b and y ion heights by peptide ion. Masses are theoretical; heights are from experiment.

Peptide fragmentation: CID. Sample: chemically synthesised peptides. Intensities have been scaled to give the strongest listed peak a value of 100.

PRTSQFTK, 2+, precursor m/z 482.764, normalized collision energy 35
147.113 [19%] y1 | 248.160 [36%] y2 | 254.161 [16%] b2 | 285.653 [5%] b5++ | 355.209 [4%] b3 | 356.187 [3%] y6++ | 359.188 [10%] b6++ | 395.229 [31%] y3 | 409.711 [23%] b7++ | 434.238 [8%] y7++
442.241 [7%] b4 | 523.287 [3%] y4 | 570.299 [61%] b5 | 610.320 [5%] y5 | 711.367 [25%] y6 | 717.368 [100%] b6 | 818.416 [61%] b7 | 867.468 [1%] y7

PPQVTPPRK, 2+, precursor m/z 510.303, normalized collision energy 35
195.113 [3%] b2 | 249.163 [6%] y4++ | 323.171 [12%] b3 | 413.251 [12%] y7++ | 422.240 [12%] b4 | 437.251 [30%] b8++ | 461.777 [100%] y8++ | 497.319 [48%] y4 | 523.287 [15%] b5 | 598.367 [42%] y5
697.436 [36%] y6 | 825.494 [18%] y7 | 922.547 [9%] y8

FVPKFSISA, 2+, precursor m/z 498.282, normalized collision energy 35
177.087 [2%] y2 | 247.144 [36%] b2 | 375.213 [50%] y7++ | 453.758 [7%] b8++ | 749.419 [100%] y7 | 819.476 [4%] b7

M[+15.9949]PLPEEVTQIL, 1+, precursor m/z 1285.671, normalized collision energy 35
455.232 [7%] b4 | 584.275 [4%] b5 | 702.403 [1%] y6 | 713.317 [4%] b6 | 812.386 [17%] b7 | 831.446 [4%] y7 | 913.434 [6%] b8 | 928.499 [34%] y8 | 1041.583 [42%] y9 | 1138.635 [1%] y10
1154.576 [100%] b10

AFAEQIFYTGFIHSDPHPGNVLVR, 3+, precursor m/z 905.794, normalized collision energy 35
290.150 [2%] b3 | 329.206 [3%] y6++ | 419.193 [4%] b4 | 446.262 [2%] y8++ | 486.340 [3%] y4 | 494.788 [53%] y9++ | 547.251 [6%] b5 | 552.301 [3%] y10++ | 595.817 [5%] y11++ | 600.383 [3%] y5
657.404 [7%] y6 | 660.335 [16%] b6 | 664.347 [10%] y12++ | 720.889 [5%] y13++ | 754.457 [85%] y7 | 763.377 [2%] b13++ | 794.423 [11%] y14++ | 806.893 [2%] b14++ | 807.404 [12%] b7 | 822.934 [14%] y15++
864.407 [4%] b15++ | 873.458 [18%] y16++ | 891.516 [8%] y8 | 954.989 [42%] y17++ | 970.467 [8%] b8 | 981.463 [10%] b17++ | 988.569 [41%] y9 | 1028.524 [100%] y18++ | 1029.989 [51%] b18++ | 1058.500 [2%] b19++
1071.515 [10%] b9 | 1085.066 [41%] y19++ | 1103.596 [2%] y10 | 1115.521 [5%] b20++ | 1128.536 [2%] b10 | 1149.095 [23%] y20++ | 1165.055 [2%] b21++ | 1190.628 [3%] y11 | 1213.616 [10%] y21++ | 1249.135 [14%] y22++
1275.604 [2%] b11 | 1327.687 [2%] y12 | 1388.688 [2%] b12 | 1525.747 [2%] b13 | 1612.779 [1%] b14 | 1727.806 [27%] b15

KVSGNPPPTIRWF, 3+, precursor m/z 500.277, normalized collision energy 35
166.086 [17%] y1 | 228.171 [2%] b2 | 292.164 [31%] b6++ | 311.179 [2%] y4++ | 340.690 [29%] b7++ | 352.166 [2%] y2 | 372.224 [3%] b4 | 389.216 [5%] b8++ | 410.229 [7%] y6++ | 439.740 [10%] b9++
458.756 [15%] y7++ | 486.267 [100%] b5 | 507.282 [44%] y8++ | 508.267 [42%] y3 | 564.303 [2%] y9++ | 574.333 [3%] b11++ | 583.320 [58%] b6 | 621.351 [10%] y4 | 636.330 [3%] y11++ | 667.372 [37%] b12++
680.373 [3%] b7 | 685.864 [29%] y12++ | 722.398 [8%] y5 | 819.451 [46%] y6 | 916.504 [7%] y7